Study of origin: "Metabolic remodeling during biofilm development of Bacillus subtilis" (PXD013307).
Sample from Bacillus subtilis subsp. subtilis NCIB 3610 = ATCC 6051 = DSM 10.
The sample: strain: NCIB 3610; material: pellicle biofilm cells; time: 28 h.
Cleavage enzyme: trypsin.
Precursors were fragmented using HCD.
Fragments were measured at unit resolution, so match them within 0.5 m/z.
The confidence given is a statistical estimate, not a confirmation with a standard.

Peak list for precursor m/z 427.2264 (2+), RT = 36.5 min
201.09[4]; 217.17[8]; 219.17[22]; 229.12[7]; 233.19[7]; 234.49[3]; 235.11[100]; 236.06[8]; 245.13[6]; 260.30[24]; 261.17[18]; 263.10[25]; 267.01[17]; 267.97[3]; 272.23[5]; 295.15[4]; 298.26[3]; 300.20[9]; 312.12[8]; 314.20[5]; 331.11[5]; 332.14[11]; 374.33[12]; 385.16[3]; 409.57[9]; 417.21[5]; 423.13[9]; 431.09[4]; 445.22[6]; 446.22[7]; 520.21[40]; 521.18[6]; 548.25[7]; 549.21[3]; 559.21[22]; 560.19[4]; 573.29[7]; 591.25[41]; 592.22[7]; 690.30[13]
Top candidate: DFAPYLK
Confidence in the match: good
Runners-up: none close
Mods: none | Formula: C42H60N8O11 | Monoisotopic mass: 852.4382 Da | Precursor error: +0.1 ppm | Share of listed intensity explained: 53% | Cleavages seen: 4 of 6 | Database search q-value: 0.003 | Species: Bacillus subtilis | Precursor neutral mass: 852.438 Da | Residues the ladder does not order: D1-F2, L6-K7
Explained peaks: a2 (235.11) | y5 (591.25) | y4 (520.21) | b2 (263.10) | y2 (260.30) | y3 (423.13) | y5-H2O (573.29) | y5 iso1 (592.22) | b2-H2O (245.13) | y4 iso1 (521.18) | b4 (431.09)